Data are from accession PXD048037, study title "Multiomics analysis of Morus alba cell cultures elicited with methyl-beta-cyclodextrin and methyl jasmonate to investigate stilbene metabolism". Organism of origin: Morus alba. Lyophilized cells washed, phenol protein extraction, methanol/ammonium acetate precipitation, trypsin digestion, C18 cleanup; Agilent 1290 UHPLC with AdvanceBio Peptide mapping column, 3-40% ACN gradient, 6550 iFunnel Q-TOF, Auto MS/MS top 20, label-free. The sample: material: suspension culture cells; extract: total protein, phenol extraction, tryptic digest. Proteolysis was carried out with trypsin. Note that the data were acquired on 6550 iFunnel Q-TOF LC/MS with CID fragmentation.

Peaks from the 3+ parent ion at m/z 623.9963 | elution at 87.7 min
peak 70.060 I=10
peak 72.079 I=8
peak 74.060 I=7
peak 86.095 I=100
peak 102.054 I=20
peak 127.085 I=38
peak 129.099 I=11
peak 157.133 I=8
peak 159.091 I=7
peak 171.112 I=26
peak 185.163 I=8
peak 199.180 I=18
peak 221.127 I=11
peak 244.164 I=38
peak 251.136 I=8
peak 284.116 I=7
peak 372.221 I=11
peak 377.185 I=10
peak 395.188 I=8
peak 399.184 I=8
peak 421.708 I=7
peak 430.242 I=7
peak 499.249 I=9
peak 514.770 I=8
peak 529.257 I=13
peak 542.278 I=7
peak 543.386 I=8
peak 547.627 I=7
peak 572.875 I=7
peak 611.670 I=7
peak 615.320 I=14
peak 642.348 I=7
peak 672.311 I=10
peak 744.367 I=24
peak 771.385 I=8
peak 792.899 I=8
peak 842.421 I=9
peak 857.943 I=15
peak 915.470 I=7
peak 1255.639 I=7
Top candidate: LGESAAIEALK(+43.01)EWGQPK (45%) / LGESAAIEAIK(+43.01)EWGQPK (45%)
Annotated peaks for the leading candidate: 74.060 (y1^2) | 86.095 (imm. L/I) | 102.054 (imm. E) | 159.091 (imm. W) | 171.112 (b2) | 244.164 (y2) | 372.221 (y3) | 514.770 (y8^2) | 529.257 (b6) | 615.320 (y5) | 642.348 (b7) | 744.367 (y6) | 771.385 (b8) | 842.421 (b9) | 915.470 (y7) | 1255.639 (b12)